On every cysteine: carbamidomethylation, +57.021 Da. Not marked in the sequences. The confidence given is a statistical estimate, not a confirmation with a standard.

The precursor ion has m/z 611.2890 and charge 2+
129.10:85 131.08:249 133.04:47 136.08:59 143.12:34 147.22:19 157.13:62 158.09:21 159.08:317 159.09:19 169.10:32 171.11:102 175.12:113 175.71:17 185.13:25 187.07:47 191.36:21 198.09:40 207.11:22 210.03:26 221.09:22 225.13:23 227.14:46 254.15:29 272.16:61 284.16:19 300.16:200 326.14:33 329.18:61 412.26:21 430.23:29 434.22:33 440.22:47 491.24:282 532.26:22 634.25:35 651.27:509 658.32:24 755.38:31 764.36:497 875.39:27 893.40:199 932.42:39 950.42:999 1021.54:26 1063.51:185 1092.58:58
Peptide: SALGELCGCVR
Reliability: 0.99
Competing matches: none
PTMs: only the fixed ones; Molecular formula: C48H84N16O17S2; Precursor error: -0.6 ppm; From protein: Talin-1 isoform X1 (LOC113499982, A0A7E5W6Y1); Location: 1821-1831; Species: Trichoplusia ni; Observed mass: 1220.563 Da; Residues the ladder does not order: S1-A2, C9-V10
Fragment annotation: 131.08 is a2, 133.04 is C(cam) immonium, 143.12 is int. LG-CO, 157.13 is int. AL-CO, 158.09 is y1-NH3, 159.08 is b2, 171.11 is int. LG, 175.12 is y1, 185.13 is int. AL, 187.07 is int. GE, 254.15 is b3-H2O, 272.16 is b3, 300.16 is int. LGE, 326.14 is y5^2, 329.18 is b4, 434.22 is y3, 440.22 is b5-H2O, 491.24 is y4, 532.26 is y9^2, 634.25 is y5-NH3, 651.27 is y5, 764.36 is y6, 875.39 is y7-H2O, 893.40 is y7, 932.42 is y8-H2O, 950.42 is y8, 1063.51 is y9

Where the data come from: Origin (species): Trichoplusia ni. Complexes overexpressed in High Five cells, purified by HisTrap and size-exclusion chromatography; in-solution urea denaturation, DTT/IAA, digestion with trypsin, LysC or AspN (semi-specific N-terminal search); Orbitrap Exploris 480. Sample details: strain: High Five cells; material: purified recombinant human UBR4/KCMF1/CALM1 complex with copurified insect proteins; extract: HisTrap affinity and size-exclusion purification. The proteins underwent trypsin digestion. Note that the data were acquired on Orbitrap Exploris 480 with HCD fragmentation.